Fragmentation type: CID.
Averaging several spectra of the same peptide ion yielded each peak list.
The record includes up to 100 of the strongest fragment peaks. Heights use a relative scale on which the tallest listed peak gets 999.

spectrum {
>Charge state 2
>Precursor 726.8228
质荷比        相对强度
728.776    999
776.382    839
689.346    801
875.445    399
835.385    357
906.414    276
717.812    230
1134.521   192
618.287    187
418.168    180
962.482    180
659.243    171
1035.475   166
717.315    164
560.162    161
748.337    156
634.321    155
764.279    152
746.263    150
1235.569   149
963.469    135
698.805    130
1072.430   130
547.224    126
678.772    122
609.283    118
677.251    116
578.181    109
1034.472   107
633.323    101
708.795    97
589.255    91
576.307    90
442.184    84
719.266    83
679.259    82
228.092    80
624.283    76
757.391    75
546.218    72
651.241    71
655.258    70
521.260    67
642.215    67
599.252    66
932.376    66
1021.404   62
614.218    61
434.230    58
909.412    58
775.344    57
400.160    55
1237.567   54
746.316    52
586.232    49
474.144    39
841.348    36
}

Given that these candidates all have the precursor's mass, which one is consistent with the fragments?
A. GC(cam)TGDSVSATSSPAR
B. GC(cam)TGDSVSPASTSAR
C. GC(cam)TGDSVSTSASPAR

B fits best.

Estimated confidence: high
Interpreted peaks: {"434.230": "y4", "521.260": "y5", "560.162": "b6-H2O", "578.181": "b6", "609.283": "y13-H2O^2", "618.287": "y13^2", "659.243": "b7-H2O", "677.251": "b7", "689.346": "y7", "717.812": "parent-H2O^2", "746.263": "b8-H2O", "764.279": "b8", "776.382": "y8", "875.445": "y9", "932.376": "b10", "962.482": "y10", "963.469": "y10+i", "1134.521": "y12", "1235.569": "y13"}